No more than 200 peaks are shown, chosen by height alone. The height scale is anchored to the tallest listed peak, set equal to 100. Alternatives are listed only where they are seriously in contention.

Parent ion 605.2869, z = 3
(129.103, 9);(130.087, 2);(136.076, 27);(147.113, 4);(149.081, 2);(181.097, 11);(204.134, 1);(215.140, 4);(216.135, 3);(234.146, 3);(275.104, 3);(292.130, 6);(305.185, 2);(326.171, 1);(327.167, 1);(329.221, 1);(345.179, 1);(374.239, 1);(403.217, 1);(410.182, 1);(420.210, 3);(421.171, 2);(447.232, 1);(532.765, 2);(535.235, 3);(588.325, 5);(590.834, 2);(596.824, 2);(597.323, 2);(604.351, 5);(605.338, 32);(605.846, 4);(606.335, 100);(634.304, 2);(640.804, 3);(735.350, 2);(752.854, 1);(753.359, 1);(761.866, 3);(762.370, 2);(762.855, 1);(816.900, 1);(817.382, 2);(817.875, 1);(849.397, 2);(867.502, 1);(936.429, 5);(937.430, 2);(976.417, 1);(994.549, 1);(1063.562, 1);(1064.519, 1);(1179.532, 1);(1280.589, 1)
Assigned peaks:
129.103  y1-18
130.087  y1-17
136.076  imm(Y)
147.113  y1
215.140  internal IT
216.135  y2-18
234.146  y2
275.104  b2-17
292.130  b2
305.185  y3
327.167  internal TDK-18
345.179  internal TDK
420.210  y4
421.171  b3
532.765  y10^2+
535.235  y5
634.304  y6
640.804  y12^2+
735.350  y7
752.854  y14-18^2+
753.359  y14-18^2+ isotope
761.866  y14^2+
762.370  y14^2+ isotope
816.900  y15-18^2+
817.382  y15-17^2+
849.397  y8
936.429  y9
937.430  y9 isotope
1064.519  y10
1280.589  y12
Peptide matches:
1. YQEITDKSNTVDDASK (99%)
Modified residues: none; Chemical formula: C75H120N20O32; Precursor mass error: +0.6 ppm; Cleavages seen: 13 of 15; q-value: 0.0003; Source protein: Signal peptide peptidase (PF3D7_1457000, Q8IKQ9); Residues: 370-385; Organism: Plasmodium falciparum; Neutral mass: 1812.839 Da; Order not shown by the fragments: Y1-Q2, T5-D6

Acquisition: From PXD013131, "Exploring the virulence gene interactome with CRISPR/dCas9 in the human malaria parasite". The origin of the sample is Plasmodium falciparum 3D7. The sample: strain: 3D7. Protein cleavage by trypsin. Instrument: Q Exactive HF-X; fragmentation: HCD.